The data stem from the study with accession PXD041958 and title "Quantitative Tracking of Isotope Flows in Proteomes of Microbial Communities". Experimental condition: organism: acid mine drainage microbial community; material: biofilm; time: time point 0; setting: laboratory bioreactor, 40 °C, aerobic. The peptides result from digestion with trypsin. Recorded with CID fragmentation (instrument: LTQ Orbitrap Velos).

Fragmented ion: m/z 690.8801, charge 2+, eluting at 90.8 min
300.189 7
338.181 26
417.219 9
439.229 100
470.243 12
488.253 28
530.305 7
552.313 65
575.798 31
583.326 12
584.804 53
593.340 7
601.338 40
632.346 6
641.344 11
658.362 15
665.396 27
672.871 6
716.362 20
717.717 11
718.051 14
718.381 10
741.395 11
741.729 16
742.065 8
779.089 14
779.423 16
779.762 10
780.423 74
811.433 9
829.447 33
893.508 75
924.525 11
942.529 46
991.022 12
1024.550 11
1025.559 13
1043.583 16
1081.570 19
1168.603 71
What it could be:
  VLSGMLDIITYR: secure, 99%
Mods: none
Chemical formula: C62H105N15O18S
Monoisotopic mass: 1379.7483 Da
Intensity explained: 83%
Residues whose order the peaks leave open: Y11-R12
Marked peaks:
mz,ion
300.189,b3
338.181,y2
439.229,y3
470.243,b5-H2O
488.253,b5
552.313,y4
575.798,y10-H2O++
583.326,b6-H2O
584.804,y10++
601.338,b6
632.346,y11-H2O++
641.344,y11++
665.396,y5
716.362,b7
780.423,y6
811.433,b8-H2O
829.447,b8
893.508,y7
924.525,b9-H2O
942.529,b9
1024.550,y8
1025.559,b10-H2O
1043.583,b10
1081.570,y9
1168.603,y10